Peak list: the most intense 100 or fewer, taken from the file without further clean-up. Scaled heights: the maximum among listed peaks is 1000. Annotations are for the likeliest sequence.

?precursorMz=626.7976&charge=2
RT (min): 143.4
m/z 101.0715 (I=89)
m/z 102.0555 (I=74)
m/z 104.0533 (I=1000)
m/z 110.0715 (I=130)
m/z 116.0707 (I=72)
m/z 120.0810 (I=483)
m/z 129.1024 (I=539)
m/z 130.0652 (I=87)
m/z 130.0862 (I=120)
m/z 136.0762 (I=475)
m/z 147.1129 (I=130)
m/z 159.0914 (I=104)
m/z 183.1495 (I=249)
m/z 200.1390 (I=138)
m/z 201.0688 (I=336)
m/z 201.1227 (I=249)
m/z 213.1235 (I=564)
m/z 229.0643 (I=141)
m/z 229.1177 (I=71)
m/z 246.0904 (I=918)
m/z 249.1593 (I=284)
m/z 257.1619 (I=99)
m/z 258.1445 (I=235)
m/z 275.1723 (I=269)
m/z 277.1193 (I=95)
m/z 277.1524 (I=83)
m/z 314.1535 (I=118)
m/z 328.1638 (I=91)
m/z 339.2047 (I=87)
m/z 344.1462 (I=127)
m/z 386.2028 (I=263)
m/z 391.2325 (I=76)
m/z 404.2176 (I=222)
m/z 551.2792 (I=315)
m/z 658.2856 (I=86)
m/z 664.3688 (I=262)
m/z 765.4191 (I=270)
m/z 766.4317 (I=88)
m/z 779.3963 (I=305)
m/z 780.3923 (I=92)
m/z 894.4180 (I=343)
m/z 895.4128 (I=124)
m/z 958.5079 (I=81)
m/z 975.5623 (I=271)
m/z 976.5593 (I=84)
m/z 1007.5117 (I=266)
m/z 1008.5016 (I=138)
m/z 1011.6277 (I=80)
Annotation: 147.1129 y1, 275.1723 y2, 404.2176 y3, 551.2792 y4, 664.3688 y5, 779.3963 y6, 894.4180 y7, 1007.5117 y8, 246.0904 b2, 129.1024 y1-H2O, 130.0862 y1-NH3, 257.1619 y2-H2O, 258.1445 y2-NH3, 386.2028 y3-H2O, 229.0643 b2-NH3, 201.1227 LD-CO internal, 229.1177 LD internal, 277.1193 FE internal, 344.1462 LDD internal, 101.0715 imm Q, 102.0555 imm E, 104.0533 imm M, 120.0810 imm F
Assignment: MNLDDLFEQK 99%
Modifications: none
Calculated mass: 1251.5805 Da
Share of listed intensity explained: 61%
Cleavages seen: 8 of 9
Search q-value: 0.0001
Precursor neutral mass: 1251.581 Da
Order taken from the database: M1-N2

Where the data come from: Digested with trypsin. What were the spectra measured on? Q Exactive.